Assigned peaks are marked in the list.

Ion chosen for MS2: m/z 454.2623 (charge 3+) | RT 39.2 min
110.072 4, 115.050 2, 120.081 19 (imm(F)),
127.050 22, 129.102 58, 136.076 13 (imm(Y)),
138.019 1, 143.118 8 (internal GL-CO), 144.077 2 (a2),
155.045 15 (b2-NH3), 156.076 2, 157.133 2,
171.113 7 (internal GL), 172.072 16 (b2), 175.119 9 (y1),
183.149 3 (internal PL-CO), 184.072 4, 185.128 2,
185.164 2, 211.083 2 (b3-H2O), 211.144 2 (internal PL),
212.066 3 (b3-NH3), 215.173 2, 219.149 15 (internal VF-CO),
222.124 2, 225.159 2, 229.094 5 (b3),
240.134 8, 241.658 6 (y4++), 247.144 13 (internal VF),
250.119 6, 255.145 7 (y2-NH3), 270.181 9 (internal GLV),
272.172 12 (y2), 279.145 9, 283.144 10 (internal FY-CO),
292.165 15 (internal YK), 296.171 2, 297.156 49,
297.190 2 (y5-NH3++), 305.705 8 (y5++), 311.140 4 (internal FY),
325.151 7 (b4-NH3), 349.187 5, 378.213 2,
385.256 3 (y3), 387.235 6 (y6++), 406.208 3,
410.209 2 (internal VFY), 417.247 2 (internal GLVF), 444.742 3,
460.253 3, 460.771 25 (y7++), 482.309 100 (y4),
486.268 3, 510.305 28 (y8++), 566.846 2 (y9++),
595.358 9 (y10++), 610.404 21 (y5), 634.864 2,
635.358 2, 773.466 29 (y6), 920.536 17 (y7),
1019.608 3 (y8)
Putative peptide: GNGLVFYKPLPR, high
Modifications: none; Formula: C65H101N17O15; Monoisotopic mass: 1359.7663 Da; Error: -0.9 ppm; Backbone bonds with an ion: 10 of 11; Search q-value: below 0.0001; Species: Frankia alni; Observed mass: 1359.765 Da; Residues the ladder does not order: G1-N2

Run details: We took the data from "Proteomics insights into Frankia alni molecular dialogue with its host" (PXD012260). Derived from Frankia alni ACN14a. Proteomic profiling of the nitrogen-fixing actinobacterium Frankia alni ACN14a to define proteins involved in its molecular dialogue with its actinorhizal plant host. Experimental condition: strain: ACN14a. Digestion of the proteins employed trypsin. The experiment used Q Exactive as its mass spectrometer.